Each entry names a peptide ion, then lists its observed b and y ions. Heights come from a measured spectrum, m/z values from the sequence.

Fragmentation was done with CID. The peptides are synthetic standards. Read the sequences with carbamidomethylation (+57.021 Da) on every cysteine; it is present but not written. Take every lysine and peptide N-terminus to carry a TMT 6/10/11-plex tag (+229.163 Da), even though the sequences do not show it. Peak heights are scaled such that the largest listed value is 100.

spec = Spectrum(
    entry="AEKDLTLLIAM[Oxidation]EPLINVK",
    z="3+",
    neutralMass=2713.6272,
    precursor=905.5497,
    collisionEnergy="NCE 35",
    peakList={301.21: (1, "b1"), 376.28: (29, "y1"), 430.25: (3, "b2"), 451.77: (14, "b4++"), 456.81: (12, "y6++"), 475.34: (11, "y2"), 508.31: (2, "b5++"), 521.33: (4, "y7++"), 558.84: (8, "b6++"), 589.39: (49, "y3"), 594.85: (4, "y8++"), 615.38: (28, "b7++"), 630.37: (1, "y9++"), 671.92: (97, "b8++"), 686.91: (5, "y10++"), 702.47: (20, "y4"), 728.46: (66, "b9++"), 743.45: (1, "y11++"), 763.98: (100, "b10++"), 787.51: (4, "b3"), 799.99: (2, "y12++"), 815.56: (16, "y5"), 837.50: (71, "b11++"), 850.52: (6, "y13++"), 912.61: (86, "y6"), 950.55: (10, "b13++"), 964.57: (2, "y15++"), 1007.09: (40, "b14++"), 1015.62: (4, "b5"), 1041.65: (23, "y7"), 1063.63: (28, "b15++"), 1116.67: (5, "b6"), 1120.65: (18, "b16++"), 1143.20: (4, "y16++"), 1170.19: (39, "b17++"), 1188.69: (22, "y8"), 1207.72: (1, "y17++"), 1229.75: (7, "b7"), 1259.72: (28, "y9"), 1342.83: (12, "b8"), 1372.81: (13, "y10"), 1455.92: (14, "b9"), 1485.89: (2, "y11"), 1526.96: (8, "b10"), 1673.99: (3, "b11"), 1803.03: (7, "b12"), 1813.11: (2, "y14")}
)

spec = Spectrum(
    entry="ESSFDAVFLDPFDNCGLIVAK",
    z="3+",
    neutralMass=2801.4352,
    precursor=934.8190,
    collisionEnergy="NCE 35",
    peakList={330.24: (1, "y4++"), 359.21: (1, "b1"), 376.28: (45, "y1"), 446.24: (2, "b2"), 447.31: (45, "y2"), 495.30: (6, "y7++"), 533.28: (4, "b3"), 546.38: (67, "y3"), 552.33: (6, "y8++"), 609.84: (3, "y9++"), 659.47: (52, "y4"), 680.35: (4, "b4"), 683.37: (4, "y10++"), 731.90: (96, "y11++"), 772.55: (6, "y5"), 789.41: (25, "y12++"), 795.37: (10, "b5"), 829.57: (31, "y6"), 845.96: (13, "y13++"), 866.41: (21, "b6"), 919.49: (29, "y14++"), 965.48: (100, "b7"), 969.02: (3, "y15++"), 989.60: (8, "y7"), 1004.54: (4, "y16++"), 1062.06: (2, "y17++"), 1103.64: (7, "y8"), 1112.55: (21, "b8"), 1135.59: (1, "y18++"), 1179.11: (26, "y19++"), 1218.67: (4, "y9"), 1225.63: (54, "b9"), 1340.66: (64, "b10"), 1365.74: (2, "y10"), 1437.71: (2, "b11"), 1462.79: (18, "y11"), 1577.82: (10, "y12"), 1584.78: (3, "b12"), 1690.90: (1, "y13"), 1699.81: (3, "b13")}
)

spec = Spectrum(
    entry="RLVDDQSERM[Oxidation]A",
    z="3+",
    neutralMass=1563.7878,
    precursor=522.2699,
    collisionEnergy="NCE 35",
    peakList={193.64: (3, "b1++"), 299.72: (3, "b3++"), 357.23: (3, "b4++"), 414.74: (100, "b5++"), 484.19: (3, "y8++"), 499.36: (16, "b2"), 586.81: (28, "b8++"), 609.27: (9, "y5"), 664.86: (3, "b9++"), 737.32: (47, "y6"), 738.38: (19, "b10++"), 828.48: (3, "b5"), 852.35: (19, "y7")}
)

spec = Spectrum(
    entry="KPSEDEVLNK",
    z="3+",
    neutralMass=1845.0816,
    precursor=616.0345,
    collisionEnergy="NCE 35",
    peakList={188.64: (1, "y1++"), 245.66: (2, "y2++"), 294.22: (5, "b1++"), 302.21: (1, "y3++"), 342.74: (10, "b2++"), 376.28: (19, "y1"), 386.26: (5, "b3++"), 416.26: (2, "y5++"), 450.78: (11, "b4++"), 473.77: (12, "y6++"), 490.32: (26, "y2"), 508.29: (100, "b5++"), 538.30: (2, "y7++"), 572.82: (64, "b6++"), 581.81: (7, "y8++"), 587.43: (26, "b1"), 603.40: (32, "y3"), 622.35: (15, "b7++"), 630.34: (1, "y9++"), 678.89: (24, "b8++"), 684.48: (1, "b2"), 702.47: (12, "y4"), 735.91: (19, "b9++"), 831.51: (30, "y5"), 900.56: (3, "b4"), 946.54: (4, "y6"), 1015.58: (2, "b5"), 1075.58: (7, "y7"), 1144.62: (2, "b6"), 1243.69: (2, "b7"), 1259.67: (8, "y9")}
)

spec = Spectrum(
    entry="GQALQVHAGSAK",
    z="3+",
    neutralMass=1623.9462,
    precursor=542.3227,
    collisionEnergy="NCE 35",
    peakList={376.28: (13, "y1"), 400.23: (38, "y6++"), 415.25: (1, "b2"), 447.31: (15, "y2"), 449.77: (7, "y7++"), 482.28: (69, "b7++"), 486.29: (13, "b3"), 513.80: (2, "y8++"), 517.80: (56, "b8++"), 534.34: (16, "y3"), 546.31: (3, "b9++"), 570.34: (1, "y9++"), 589.83: (18, "b10++"), 591.37: (100, "y4"), 599.37: (10, "b4"), 605.86: (1, "y10++"), 625.35: (5, "b11++"), 662.40: (82, "y5"), 727.43: (36, "b5"), 799.46: (18, "y6"), 826.50: (61, "b6"), 898.53: (2, "y7")}
)

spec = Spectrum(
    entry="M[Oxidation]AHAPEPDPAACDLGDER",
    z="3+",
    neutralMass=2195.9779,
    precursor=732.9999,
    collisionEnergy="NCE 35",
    peakList={293.15: (6, "b3++"), 304.16: (16, "y2"), 328.67: (4, "b4++"), 377.21: (4, "b1"), 432.68: (1, "y7++"), 441.72: (34, "b6++"), 448.24: (2, "b2"), 476.21: (4, "y4"), 490.25: (4, "b7++"), 503.72: (1, "y9++"), 547.76: (100, "b8++"), 552.24: (34, "y10++"), 585.30: (18, "b3"), 589.29: (17, "y5"), 596.29: (4, "b9++"), 609.76: (4, "y11++"), 631.81: (11, "b10++"), 656.34: (46, "b4"), 658.28: (43, "y12++"), 667.32: (13, "b11++"), 704.32: (7, "y6"), 722.80: (2, "y13++"), 747.34: (1, "b12++"), 753.39: (2, "b5"), 771.33: (30, "y14++"), 804.85: (13, "b13++"), 806.85: (13, "y15++"), 861.39: (5, "b14++"), 864.35: (15, "y7"), 875.38: (2, "y16++"), 882.43: (21, "b6"), 889.91: (2, "b15++"), 910.90: (2, "y17++"), 935.39: (13, "y8"), 947.42: (43, "b16++"), 979.49: (1, "b7"), 1006.43: (4, "y9"), 1094.51: (10, "b8"), 1103.48: (73, "y10"), 1218.51: (4, "y11"), 1315.56: (18, "y12"), 1541.65: (1, "y14")}
)

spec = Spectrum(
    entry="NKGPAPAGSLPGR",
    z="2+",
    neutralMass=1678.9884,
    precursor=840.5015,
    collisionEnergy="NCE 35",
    peakList={329.19: (38, "y3"), 344.21: (9, "b1"), 442.28: (6, "y4"), 529.31: (8, "y5"), 547.84: (12, "b7++"), 576.35: (20, "b8++"), 586.33: (22, "y6"), 619.87: (75, "b9++"), 657.37: (9, "y7"), 668.90: (45, "y12++"), 676.41: (66, "b10++"), 701.47: (50, "b2"), 724.93: (6, "b11++"), 753.45: (20, "b12++"), 754.42: (100, "y8"), 758.49: (61, "b3"), 825.46: (25, "y9"), 855.55: (8, "b4"), 922.51: (50, "y10"), 926.58: (86, "b5"), 979.53: (98, "y11"), 1023.64: (2, "b6"), 1094.67: (22, "b7"), 1151.69: (14, "b8"), 1238.73: (20, "b9"), 1336.79: (19, "y12"), 1351.81: (69, "b10"), 1448.86: (2, "b11"), 1505.88: (28, "b12")}
)

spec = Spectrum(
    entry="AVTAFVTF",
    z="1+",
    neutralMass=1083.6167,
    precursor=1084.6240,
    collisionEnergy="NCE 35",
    peakList={301.21: (1, "b1"), 400.28: (22, "b2"), 501.32: (34, "b3"), 572.36: (70, "b4"), 719.43: (100, "b5"), 818.50: (85, "b6"), 919.55: (30, "b7")}
)

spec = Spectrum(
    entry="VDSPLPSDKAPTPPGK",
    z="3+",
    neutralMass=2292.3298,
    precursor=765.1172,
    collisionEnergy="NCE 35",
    peakList={314.21: (2, "y4++"), 329.24: (3, "b1"), 376.28: (4, "y1"), 433.30: (3, "y2"), 444.27: (22, "b2"), 530.35: (5, "y3"), 531.30: (6, "b3"), 627.40: (100, "y4"), 684.92: (2, "y9++"), 699.41: (12, "b9++"), 728.45: (4, "y5"), 734.92: (29, "b10++"), 741.43: (8, "b5"), 776.96: (7, "y11++"), 783.45: (2, "b11++"), 825.50: (22, "y6"), 833.97: (13, "b12++"), 882.03: (7, "y13++"), 882.50: (6, "b13++"), 896.54: (4, "y7"), 925.52: (18, "b7"), 959.54: (2, "b15++"), 983.06: (4, "y15++"), 1040.55: (20, "b8"), 1468.84: (1, "b10")}
)